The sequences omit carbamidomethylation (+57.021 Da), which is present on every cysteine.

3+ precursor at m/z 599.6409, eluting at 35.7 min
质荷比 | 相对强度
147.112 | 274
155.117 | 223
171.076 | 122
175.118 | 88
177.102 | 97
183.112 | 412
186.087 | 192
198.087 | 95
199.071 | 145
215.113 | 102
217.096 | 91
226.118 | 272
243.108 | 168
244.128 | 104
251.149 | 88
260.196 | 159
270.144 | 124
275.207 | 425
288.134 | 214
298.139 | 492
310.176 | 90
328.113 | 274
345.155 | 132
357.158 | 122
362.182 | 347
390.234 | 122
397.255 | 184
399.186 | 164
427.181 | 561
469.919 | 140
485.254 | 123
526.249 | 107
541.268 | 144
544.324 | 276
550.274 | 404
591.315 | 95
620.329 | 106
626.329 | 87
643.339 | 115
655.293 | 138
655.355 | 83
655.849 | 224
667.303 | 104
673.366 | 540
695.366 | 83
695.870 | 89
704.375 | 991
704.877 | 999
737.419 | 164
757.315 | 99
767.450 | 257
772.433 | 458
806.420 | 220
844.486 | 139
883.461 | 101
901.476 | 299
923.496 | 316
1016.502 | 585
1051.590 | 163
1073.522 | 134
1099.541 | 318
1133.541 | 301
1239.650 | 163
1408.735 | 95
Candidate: GGAGFPAGMKWSFIDKK
Estimated probability: 99%
Modified residues: none
Elemental formula: C84H125N21O21S
Monoisotopic mass: 1795.9080 Da
Organism: Flavobacterium johnsoniae
Measured neutral mass: 1795.901 Da
Order not fixed by the main ion series: G1-A3, G8-M9, S12-I14
Peak identities: {"y1": 147.112, "b3": 186.087, "a4": 215.113, "int(PAG)": 226.118, "b4": 243.108, "y2": 275.207, "int(PAGM)": 357.158, "y3": 390.234, "int(PAGMK)": 485.254, "y10++": 620.329, "y11++": 655.849, "y12-H2O++": 695.366, "y12-H2O++ M+1": 695.870, "y12++": 704.375, "y12++ M+1": 704.877, "y6": 737.419, "y14++": 806.420, "y7": 923.496, "y8": 1051.590, "y10": 1239.650}

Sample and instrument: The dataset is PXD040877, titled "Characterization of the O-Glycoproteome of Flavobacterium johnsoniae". Biological source: Flavobacterium johnsoniae UW101. The digestion used trypsin. The instrument was Orbitrap Fusion Lumos.